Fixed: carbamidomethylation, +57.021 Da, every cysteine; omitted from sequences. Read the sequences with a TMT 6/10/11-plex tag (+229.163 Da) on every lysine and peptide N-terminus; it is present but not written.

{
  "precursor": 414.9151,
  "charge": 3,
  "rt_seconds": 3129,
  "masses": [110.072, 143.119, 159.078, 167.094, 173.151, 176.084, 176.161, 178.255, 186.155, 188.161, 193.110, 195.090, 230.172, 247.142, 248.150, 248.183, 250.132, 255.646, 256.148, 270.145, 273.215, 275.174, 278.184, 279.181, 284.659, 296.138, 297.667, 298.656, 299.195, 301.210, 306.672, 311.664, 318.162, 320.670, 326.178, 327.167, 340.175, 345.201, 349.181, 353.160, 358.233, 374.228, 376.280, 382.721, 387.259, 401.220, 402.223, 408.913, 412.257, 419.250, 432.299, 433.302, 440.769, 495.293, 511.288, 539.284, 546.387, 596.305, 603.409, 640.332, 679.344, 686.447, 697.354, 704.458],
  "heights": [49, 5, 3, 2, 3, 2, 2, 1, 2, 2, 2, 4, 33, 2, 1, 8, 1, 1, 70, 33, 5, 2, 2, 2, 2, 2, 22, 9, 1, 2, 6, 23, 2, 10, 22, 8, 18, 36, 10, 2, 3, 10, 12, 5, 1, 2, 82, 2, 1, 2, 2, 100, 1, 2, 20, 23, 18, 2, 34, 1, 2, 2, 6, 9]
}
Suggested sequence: N[+0.9840]GHTGIGK - 99%
Precursor error: +8.1 ppm | Taxon: Desulfitobacterium hafniense | Measured neutral mass: 1241.723 Da
Peaks accounted for: 376.28 = y1+, 433.30 = y2+, 546.39 = y3+, 603.41 = y4+, 704.46 = y5+, 345.20 = b1+, 402.22 = b2+, 539.28 = b3+, 270.15 = b3++, 640.33 = b4+, 320.67 = b4++, 697.35 = b5+, 349.18 = b5++, 686.45 = y5-H2O+, 412.26 = y6-H2O++, 440.77 = y7-H2O++, 311.66 = b4-H2O++, 679.34 = b5-H2O+, 340.18 = b5-H2O++, 374.23 = a2+, 511.29 = a3+, 408.91 = prec-H2O+++, 159.08 = internal TG, 167.09 = internal GH-CO, 195.09 = internal GH, 296.14 = internal GHT, 353.16 = internal GHTG, 110.07 = imm(H), 230.17 = intact tag

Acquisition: Sample origin: Desulfitobacterium hafniense DCB-2. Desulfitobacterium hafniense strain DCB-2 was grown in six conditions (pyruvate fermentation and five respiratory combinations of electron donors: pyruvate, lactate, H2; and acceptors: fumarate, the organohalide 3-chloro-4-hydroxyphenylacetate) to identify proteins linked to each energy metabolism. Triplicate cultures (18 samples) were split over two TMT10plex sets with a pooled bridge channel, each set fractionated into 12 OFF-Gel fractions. Recorded for this sample: strain: DCB-2; material: cells; extract: OFF-Gel peptide fraction; fraction: 09. Proteolysis was carried out with trypsin. Instrument: Orbitrap Fusion Lumos (fragmentation by HCD).